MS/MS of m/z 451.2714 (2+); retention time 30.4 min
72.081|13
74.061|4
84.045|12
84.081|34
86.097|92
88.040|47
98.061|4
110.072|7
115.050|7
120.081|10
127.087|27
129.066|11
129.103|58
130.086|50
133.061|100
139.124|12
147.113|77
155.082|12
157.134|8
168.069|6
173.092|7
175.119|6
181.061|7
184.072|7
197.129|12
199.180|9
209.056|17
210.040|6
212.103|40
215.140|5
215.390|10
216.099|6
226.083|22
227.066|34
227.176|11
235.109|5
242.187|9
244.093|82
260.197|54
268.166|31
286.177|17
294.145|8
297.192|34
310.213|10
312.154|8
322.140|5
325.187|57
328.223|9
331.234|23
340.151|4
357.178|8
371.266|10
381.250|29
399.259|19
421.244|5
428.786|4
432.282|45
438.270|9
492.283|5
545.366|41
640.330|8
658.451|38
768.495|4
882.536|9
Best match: DQLLTAIK
Confidence in the match: 0.99
PTMs: none | Formula: C40H72N10O13 | Calculated mass: 900.5280 Da | Mass error: +0.2 ppm | Share of listed intensity explained: 64% | Cleavages seen: 6 of 7 | Protein: Collagen alpha-6(VI) chain (Col6a6, Q8C6K9) | Protein positions: 1821-1828 | Observed mass: 900.528 Da
Matched peaks:
* 147.113 = y(1)
* 260.197 = y(2)
* 331.234 = y(3)
* 432.282 = y(4)
* 545.366 = y(5)
* 658.451 = y(6)
* 244.093 = b(2)
* 357.178 = b(3)
* 129.103 = y(1)-H2O
* 130.086 = y(1)-NH3
* 242.187 = y(2)-H2O
* 768.495 = y(7)-H2O
* 226.083 = b(2)-H2O
* 227.066 = b(2)-NH3
* 340.151 = b(3)-NH3
* 88.040 = a(1)
* 216.099 = a(2)
* 155.082 = internal TA-H2O
* 173.092 = internal TA
* 197.129 = internal LT-H2O
* 199.180 = internal LL-CO
* 215.140 = internal LT
* 227.176 = internal LL
* 268.166 = internal LTA-H2O
* 286.177 = internal LTA
* 310.213 = internal LLT-H2O
* 328.223 = internal LLT
* 399.259 = internal LLTA
* 74.061 = immonium T
* 84.045 = immonium Q-NH3
* 84.081 = immonium K-NH3
* 86.097 = immonium L/I

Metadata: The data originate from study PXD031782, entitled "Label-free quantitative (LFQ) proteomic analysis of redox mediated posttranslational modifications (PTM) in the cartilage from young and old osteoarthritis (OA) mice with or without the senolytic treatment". Organism(s): Mus musculus. The peptides result from digestion with trypsin. These spectra were measured on Q Exactive HF.